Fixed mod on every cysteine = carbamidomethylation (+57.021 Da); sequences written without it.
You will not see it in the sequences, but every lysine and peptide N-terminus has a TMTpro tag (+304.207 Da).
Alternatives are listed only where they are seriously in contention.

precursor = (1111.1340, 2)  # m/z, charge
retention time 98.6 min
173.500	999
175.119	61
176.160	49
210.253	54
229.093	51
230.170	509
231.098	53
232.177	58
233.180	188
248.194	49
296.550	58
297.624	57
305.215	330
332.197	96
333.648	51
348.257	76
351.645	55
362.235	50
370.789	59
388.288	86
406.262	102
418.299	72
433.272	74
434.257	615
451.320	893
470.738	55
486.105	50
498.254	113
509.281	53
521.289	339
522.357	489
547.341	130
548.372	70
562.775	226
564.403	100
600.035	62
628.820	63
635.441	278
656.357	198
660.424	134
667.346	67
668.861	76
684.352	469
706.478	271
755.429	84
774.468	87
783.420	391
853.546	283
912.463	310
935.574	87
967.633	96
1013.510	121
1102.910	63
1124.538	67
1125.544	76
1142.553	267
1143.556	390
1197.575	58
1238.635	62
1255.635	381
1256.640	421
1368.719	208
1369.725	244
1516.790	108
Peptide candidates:
1. ESYVETELIFALAK, probability 0.99
Modifications: only the fixed ones; Precursor error: -0.2 ppm; Intensity explained: 59%; Cleavages seen: 13 of 13; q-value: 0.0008; Species: Rattus norvegicus; Measured neutral mass: 2220.253 Da
Peak labels: [(451.320, "y1"), (434.257, "b1"), (522.357, "y2"), (684.352, "b3"), (1256.640, "b8 M+1"), (783.420, "b4"), (1255.635, "b8"), (521.289, "b2"), (305.215, "cleaved tag"), (912.463, "b5"), (853.546, "y5"), (635.441, "y3"), (706.478, "y4"), (1142.553, "b7"), (1369.725, "b9 M+1"), (1368.719, "b9"), (656.357, "a3"), (1013.510, "b6"), (406.262, "a1"), (332.197, "int IFA"), (755.429, "a4"), (1125.544, "b7-18 M+1"), (1124.538, "b7-18"), (231.098, "int ET")]

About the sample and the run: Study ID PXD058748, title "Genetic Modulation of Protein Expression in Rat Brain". Sampled organism(s): Rattus norvegicus. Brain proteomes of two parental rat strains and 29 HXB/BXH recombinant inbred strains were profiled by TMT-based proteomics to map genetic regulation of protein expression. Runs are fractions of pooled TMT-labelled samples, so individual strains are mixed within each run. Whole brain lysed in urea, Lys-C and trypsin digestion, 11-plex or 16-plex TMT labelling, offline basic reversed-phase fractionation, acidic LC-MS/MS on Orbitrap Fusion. Sample details: material: whole brain. Enzyme used for proteolysis: trypsin. Precursors were fragmented using HCD; instrument: Orbitrap Fusion.